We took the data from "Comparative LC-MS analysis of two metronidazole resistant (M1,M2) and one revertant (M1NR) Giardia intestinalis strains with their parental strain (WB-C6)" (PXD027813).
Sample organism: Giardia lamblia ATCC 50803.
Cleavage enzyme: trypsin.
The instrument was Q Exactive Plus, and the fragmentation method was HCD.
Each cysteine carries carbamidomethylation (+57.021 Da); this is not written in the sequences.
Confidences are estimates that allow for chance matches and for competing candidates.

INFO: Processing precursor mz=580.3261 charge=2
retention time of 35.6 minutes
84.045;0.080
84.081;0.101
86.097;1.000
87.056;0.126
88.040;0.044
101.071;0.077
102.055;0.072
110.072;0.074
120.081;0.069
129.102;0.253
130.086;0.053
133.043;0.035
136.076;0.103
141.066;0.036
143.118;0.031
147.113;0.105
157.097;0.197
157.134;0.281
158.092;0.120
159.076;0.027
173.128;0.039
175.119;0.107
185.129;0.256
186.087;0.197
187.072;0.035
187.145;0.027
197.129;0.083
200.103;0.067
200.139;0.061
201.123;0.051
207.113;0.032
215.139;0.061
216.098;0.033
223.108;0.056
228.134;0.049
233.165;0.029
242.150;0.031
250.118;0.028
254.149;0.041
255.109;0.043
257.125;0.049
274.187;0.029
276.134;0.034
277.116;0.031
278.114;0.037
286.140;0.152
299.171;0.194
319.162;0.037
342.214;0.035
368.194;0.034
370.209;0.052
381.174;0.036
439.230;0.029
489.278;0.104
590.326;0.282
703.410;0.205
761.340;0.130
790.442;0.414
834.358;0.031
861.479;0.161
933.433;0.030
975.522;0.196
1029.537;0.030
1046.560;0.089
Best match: IANASLTSQVR (99%)
Modified residues: none
Molecular formula: C48H86N16O17
Calculated monoisotopic mass: 1158.6357 Da
Intensity explained: 69%
Backbone bonds with an ion: 9 of 10
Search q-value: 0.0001
Protein's organism: Giardia intestinalis
Order taken from the database: S8-Q9
Fragment annotation:
175.119	y1 +R
274.187	y2 +V
489.278	y4 +SQ
590.326	y5 +T
703.410	y6 +L
790.442	y7 +S
861.479	y8 +A
975.522	y9 +N
1046.560	y10 +A
185.129	b2 +IA
299.171	b3 +N
370.209	b4 +A
158.092	y1-17
1029.537	y10-17
439.230	b5-18
157.134	a2
342.214	a4
141.066	internal AS-18
159.076	internal AS
173.128	internal SL-28
186.087	internal AN
187.145	internal LT-28
197.129	internal LT-18
200.139	internal QV-28
201.123	internal SL
215.139	internal LT
216.098	internal SQ
228.134	internal QV
257.125	internal ANA
84.045	immonium Q-17
86.097	immonium L/I
87.056	immonium N
101.071	immonium Q